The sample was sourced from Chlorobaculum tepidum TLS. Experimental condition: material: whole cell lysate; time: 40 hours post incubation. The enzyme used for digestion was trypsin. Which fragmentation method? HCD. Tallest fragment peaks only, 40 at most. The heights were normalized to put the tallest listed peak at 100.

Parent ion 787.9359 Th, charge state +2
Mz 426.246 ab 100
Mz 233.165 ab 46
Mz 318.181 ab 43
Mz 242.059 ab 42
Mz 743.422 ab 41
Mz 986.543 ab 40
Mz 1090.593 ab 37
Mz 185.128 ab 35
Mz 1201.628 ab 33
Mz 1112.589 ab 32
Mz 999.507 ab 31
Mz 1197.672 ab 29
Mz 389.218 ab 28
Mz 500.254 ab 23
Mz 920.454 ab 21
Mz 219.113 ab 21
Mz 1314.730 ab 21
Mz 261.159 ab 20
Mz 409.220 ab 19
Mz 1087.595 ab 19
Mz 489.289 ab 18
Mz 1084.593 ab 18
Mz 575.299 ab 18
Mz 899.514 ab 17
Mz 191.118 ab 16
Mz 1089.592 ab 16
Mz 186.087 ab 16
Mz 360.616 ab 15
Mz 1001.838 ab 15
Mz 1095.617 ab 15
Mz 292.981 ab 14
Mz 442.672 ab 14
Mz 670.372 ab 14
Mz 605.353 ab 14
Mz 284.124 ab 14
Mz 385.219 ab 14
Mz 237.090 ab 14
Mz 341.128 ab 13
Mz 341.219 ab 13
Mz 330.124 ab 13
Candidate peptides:
- IFINTSGVGFIPPGR (near certain)
Modified residues: none | Elemental formula: C74H115N19O19 | Monoisotopic mass: 1573.8617 Da | Precursor mass error: -2.8 ppm | Explained intensity: 41% | Bonds covered: 7 of 14 | Protein match: Hydrogenase expression/formation protein HypE (hypE, Q8KBJ5) | Location: 151-165 | Species: Chlorobaculum tepidum | Measured neutral mass: 1573.857 Da | Order taken from the database: I1-F2, G7-V8, G9-I11, P12-R15
Fragment assignments: 426.246 = y4, 743.422 = y7 +GFI, 899.514 = y9 +GV, 986.543 = y10 +S, 1087.595 = y11 +T, 1201.628 = y12 +N, 1314.730 = y13 +I, 261.159 = b2 +IF, 409.220 = y4-NH3, 233.165 = a2, 318.181 = internal-GFI